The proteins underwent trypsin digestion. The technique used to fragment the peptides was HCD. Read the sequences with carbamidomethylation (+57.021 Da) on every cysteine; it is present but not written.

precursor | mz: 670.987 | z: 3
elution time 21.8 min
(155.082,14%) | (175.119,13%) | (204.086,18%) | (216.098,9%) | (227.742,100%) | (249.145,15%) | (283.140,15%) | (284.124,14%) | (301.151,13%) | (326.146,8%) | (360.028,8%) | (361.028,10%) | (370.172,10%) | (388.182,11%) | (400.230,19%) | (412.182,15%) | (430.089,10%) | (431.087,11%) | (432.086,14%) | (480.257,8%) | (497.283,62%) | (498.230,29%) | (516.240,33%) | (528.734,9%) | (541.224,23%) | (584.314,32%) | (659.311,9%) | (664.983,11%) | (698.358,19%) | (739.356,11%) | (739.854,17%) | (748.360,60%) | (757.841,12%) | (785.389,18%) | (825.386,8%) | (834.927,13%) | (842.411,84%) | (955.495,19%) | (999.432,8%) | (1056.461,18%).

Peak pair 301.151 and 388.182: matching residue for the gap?
They sit 87.031 apart, and that matches serine (S) (residue mass 87.032).

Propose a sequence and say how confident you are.
- ATQSQPADQELGSNSPPQR, probability 99%

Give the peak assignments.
[(155.082, "b2-H2O"), (175.119, "y1"), (216.098, "int(QS)"), (249.145, "y4²⁺"), (283.140, "b3-H2O"), (284.124, "b3-NH3"), (301.151, "b3"), (370.172, "b4-H2O"), (388.182, "b4"), (400.230, "y3"), (412.182, "int(QPAD)"), (480.257, "y4-NH3"), (497.283, "y4"), (498.230, "b5-H2O"), (516.240, "b5"), (541.224, "int(PADQE)"), (584.314, "y5"), (664.983, "prec-H2O³⁺"), (698.358, "y6"), (739.356, "y14-H2O²⁺"), (739.854, "y14-H2O²⁺ M+1"), (748.360, "y14²⁺"), (785.389, "y7"), (825.386, "y8-NH3"), (842.411, "y8"), (955.495, "y9"), (1056.461, "b10")]

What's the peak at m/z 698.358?
Identity of m/z 698.358: y6 - the last 6 residues (NSPPQR), charge 1+.

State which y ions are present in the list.
y1, y3, y4, y5, y6, y7, y8, y9 and y14.

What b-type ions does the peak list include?
b3, b4, b5 and b10.